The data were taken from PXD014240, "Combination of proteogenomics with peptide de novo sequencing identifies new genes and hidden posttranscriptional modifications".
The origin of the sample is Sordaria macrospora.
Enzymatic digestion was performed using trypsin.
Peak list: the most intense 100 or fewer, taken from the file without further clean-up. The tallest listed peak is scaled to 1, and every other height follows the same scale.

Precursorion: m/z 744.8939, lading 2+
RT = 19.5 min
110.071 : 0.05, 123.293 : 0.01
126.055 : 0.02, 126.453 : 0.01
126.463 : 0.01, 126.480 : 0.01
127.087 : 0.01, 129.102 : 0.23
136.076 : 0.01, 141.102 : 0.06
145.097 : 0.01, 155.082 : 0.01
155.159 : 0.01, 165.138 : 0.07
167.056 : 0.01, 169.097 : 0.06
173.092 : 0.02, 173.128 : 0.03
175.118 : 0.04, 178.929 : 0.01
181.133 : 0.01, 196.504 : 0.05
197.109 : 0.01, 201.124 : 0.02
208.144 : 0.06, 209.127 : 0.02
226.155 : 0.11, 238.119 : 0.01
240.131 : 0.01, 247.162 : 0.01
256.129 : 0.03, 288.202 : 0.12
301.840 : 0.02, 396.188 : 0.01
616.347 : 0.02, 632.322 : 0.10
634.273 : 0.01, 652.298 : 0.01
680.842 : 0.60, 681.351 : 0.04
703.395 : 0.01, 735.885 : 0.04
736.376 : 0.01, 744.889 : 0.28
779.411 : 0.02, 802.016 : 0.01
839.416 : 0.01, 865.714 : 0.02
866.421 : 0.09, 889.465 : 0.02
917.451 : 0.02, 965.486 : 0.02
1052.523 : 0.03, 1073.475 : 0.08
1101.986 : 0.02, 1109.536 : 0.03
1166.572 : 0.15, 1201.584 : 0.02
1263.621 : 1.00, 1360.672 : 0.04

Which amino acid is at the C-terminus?
The residue is arginine (R).

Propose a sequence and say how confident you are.
KPPGGSVSYQAEIR [0.99]

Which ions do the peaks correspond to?
- 175.118: y1
- 288.202: y2
- 616.347: y5
- 779.411: y6
- 866.421: y7
- 965.486: y8
- 1052.523: y9
- 1109.536: y10
- 1166.572: y11
- 1263.621: y12
- 632.322: y12 2+
- 1360.672: y13
- 680.842: y13 2+
- 226.155: b2
- 1201.584: b12
- 208.144: b2-H2O
- 209.127: b2-NH3
- 735.885: precursor-H2O 2+
- 736.376: precursor-NH3 2+
- 744.889: precursor 2+
- 127.087: int PG-CO
- 155.082: int PG
- 396.188: int PPGGS
- 136.076: imm Y